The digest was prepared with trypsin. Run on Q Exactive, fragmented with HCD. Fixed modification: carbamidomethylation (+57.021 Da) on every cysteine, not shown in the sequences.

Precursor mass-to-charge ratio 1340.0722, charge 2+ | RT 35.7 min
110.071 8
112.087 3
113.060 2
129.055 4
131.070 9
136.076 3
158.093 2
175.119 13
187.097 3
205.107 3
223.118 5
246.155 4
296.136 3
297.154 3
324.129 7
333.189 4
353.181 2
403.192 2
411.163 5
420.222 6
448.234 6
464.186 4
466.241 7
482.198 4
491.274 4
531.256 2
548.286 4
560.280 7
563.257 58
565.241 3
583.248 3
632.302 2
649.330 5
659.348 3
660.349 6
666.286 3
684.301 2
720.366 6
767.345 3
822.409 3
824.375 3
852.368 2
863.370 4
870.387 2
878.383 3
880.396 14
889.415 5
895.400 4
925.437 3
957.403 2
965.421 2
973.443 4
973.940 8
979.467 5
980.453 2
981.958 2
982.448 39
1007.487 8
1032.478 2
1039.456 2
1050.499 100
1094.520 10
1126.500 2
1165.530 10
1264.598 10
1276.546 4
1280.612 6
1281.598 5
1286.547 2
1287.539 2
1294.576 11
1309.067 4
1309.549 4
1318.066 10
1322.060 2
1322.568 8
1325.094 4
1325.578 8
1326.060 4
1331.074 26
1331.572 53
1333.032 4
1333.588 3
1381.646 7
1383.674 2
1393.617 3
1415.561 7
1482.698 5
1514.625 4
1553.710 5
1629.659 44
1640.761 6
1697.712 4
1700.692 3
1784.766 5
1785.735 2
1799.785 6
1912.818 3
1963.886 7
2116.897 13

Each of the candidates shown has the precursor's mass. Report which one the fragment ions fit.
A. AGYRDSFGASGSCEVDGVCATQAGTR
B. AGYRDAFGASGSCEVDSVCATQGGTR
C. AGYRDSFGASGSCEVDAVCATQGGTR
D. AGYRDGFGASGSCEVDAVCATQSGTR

(D)

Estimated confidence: highly likely, 90%
Annotation:
mz,ion
1050.499,y10
563.257,b5
1331.572,p-NH3++
1629.659,b16
982.448,b10
1331.074,p-H2O++
880.396,y8
175.119,y1
2116.897,y21
1165.530,y11
1264.598,y12
1415.561,b14
448.234,b4
1799.785,b18
420.222,y4
720.366,y7
649.330,y6
979.467,y9
1784.766,y17
548.286,y5
1514.625,b15
1697.712,y16
863.370,y8-NH3
333.189,y3
895.400,b9
767.345,b7
1393.617,y13
136.076,imm(Y)
1912.818,y19
1700.692,b17
112.087,imm(R-NH3)
878.383,b9-NH3
824.375,b8
1126.500,b12
632.302,y6-NH3
965.421,b10-NH3
1039.456,b11
1032.478,y10-H2O
1286.547,b13
403.192,y4-NH3
531.256,y5-NH3
158.093,y1-NH3